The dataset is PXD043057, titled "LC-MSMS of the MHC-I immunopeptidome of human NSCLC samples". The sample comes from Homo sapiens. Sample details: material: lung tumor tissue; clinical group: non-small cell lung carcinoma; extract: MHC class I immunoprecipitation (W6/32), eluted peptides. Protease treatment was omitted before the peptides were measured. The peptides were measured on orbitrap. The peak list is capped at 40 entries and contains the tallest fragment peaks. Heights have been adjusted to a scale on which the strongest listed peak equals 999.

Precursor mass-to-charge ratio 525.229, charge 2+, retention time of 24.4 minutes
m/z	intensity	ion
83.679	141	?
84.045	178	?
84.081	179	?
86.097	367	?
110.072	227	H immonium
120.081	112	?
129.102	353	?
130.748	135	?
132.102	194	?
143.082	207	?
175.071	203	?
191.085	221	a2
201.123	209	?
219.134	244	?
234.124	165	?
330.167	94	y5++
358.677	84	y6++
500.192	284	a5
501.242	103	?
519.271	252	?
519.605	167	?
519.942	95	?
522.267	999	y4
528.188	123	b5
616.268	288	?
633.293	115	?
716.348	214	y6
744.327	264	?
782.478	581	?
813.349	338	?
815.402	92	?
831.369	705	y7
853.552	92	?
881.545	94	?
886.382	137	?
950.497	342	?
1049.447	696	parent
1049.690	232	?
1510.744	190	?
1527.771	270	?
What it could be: {"SMDGHPSRY": "99%"}
Modified residues: none
Molecular formula: C43H64N14O15S
Share of listed intensity explained: 37%
Bond coverage: 4 of 8
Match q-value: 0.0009
Neutral mass: 1048.443 Da
Residues the ladder does not order: S1-M2, P6-Y9